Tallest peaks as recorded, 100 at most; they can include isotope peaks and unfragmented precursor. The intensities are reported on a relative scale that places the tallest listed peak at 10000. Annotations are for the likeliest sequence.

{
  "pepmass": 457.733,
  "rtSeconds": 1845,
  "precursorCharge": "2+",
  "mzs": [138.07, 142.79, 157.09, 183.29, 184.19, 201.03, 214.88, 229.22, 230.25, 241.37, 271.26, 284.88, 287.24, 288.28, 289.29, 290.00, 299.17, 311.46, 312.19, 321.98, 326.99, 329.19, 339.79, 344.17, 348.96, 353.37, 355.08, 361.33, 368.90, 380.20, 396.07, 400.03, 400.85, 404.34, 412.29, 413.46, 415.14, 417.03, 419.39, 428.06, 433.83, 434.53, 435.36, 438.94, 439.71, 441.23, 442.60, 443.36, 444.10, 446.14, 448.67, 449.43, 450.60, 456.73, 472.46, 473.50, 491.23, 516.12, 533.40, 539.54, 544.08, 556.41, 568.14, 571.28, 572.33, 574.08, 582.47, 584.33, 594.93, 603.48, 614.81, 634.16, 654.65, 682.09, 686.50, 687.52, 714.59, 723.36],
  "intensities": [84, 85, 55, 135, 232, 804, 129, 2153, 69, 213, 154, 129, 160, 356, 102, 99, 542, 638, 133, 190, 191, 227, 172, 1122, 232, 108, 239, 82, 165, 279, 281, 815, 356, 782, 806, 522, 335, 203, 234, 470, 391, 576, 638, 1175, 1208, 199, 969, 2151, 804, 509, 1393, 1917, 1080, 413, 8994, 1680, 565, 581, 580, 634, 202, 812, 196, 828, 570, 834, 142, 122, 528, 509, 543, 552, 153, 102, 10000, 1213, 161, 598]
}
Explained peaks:
472.46: y4+
571.28: y5+
686.50: y6+
229.22: b2+
344.17: b3+
443.36: b4+
201.03: a2+
448.67: prec-H2O++
473.50: y4+ isotope
687.52: y6+ isotope
Candidates, best first: {"VEDVPAER": "very low"}

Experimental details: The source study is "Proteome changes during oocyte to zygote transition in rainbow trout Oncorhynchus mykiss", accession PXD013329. The sample was prepared from Oncorhynchus mykiss. Conditions of this sample: material: egg; extract: 1% SDS lysate, in-gel trypsin digest. Digestion enzyme: trypsin. The mass spectrometer used was LTQ Orbitrap Elite, with CID as the fragmentation method. Fragments were measured at unit resolution, so match them within 0.5 m/z.